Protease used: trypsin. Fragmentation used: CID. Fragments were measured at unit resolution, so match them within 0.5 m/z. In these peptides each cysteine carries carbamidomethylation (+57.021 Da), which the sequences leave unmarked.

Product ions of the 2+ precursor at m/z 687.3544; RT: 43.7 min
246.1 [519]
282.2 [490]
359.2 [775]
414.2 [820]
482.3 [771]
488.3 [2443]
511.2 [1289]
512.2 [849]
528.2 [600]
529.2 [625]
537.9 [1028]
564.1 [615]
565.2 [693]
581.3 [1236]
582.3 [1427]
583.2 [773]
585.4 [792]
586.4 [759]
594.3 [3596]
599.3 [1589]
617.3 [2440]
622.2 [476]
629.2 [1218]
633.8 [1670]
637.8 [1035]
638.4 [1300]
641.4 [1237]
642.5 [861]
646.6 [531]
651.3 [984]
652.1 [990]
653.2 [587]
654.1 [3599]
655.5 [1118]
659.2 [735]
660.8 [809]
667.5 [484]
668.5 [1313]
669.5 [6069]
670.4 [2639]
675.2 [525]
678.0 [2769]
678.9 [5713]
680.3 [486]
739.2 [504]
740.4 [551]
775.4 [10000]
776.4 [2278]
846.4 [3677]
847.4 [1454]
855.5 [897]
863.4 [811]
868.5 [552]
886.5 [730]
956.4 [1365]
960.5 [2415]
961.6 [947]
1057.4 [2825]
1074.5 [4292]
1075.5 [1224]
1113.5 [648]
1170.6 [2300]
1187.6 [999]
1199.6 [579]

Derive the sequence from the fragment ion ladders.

For precursor m/z 687.3544 and charge 2+: neutral mass 1372.694 Da.

y series, C-terminal residue first, counted from water plus a proton (19.018):
y2 246.1: +227.1 = a gap consistent with A + R, or K/Q + V, or L/I + N
y3 359.2: +113.1 = L/I
y4 488.3: +129.1 = E
y5 617.3: +129.0 = E
y7 775.4: +158.1 = a gap consistent with A + S, or G + T
y8 846.4: +71.0 = A
y9 960.5: +114.1 = N
y10 1074.5: +114.0 = N
y11 1187.6: +113.1 = L/I
Spacing between the final y ion and MH+: 186.1 = a gap consistent with W, or A + D, or E + G, or S + V

Reading the b ions from the N-terminus, with a proton (1.007) as the start:
b? 414.2: +413.2 = an unassigned stretch
b? 528.2: +114.0 = N
b? 599.3: +71.1 = A
b? 886.5: +287.2 = a gap consistent with M + R, or T + W
b? 1199.6: +313.1 = an unassigned stretch
Last b -> MH+ - H2O (whole peptide): 156.1 = R

Between the cleavages of b 1199.6 and y 246.1, by the precursor mass: 71.0 = A

Reading, N- to C-terminus: {186.1}LNNA{158.1}EELAR (unresolved stretches are given as masses). L is written for L/I.

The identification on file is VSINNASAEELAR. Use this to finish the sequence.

VS weighs 186.100, for the gap of 186.1.
SA weighs 158.069, for the gap of 158.1.
The peptide's calculated mass is 1372.695 Da.

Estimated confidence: very high
Labelled peaks: y2 (246.1), b3-18 (282.2), y3 (359.2), b4 (414.2), y4 (488.3), b5-17 (511.2), b5 (528.2), y10^2 (537.9), b6-18 (581.3), b6-17 (582.3), y11-18^2 (585.4), y11^2 (594.3), b6 (599.3), y5 (617.3), y12^2 (637.8), b8-17 (740.4), y7 (775.4), y7 13C (776.4), y8 (846.4), y8 13C (847.4), b9-18 (868.5), b9 (886.5), y9 (960.5), y9 13C (961.6), y10 (1074.5), y10 13C (1075.5), y11-17 (1170.6), y11 (1187.6), b12 (1199.6)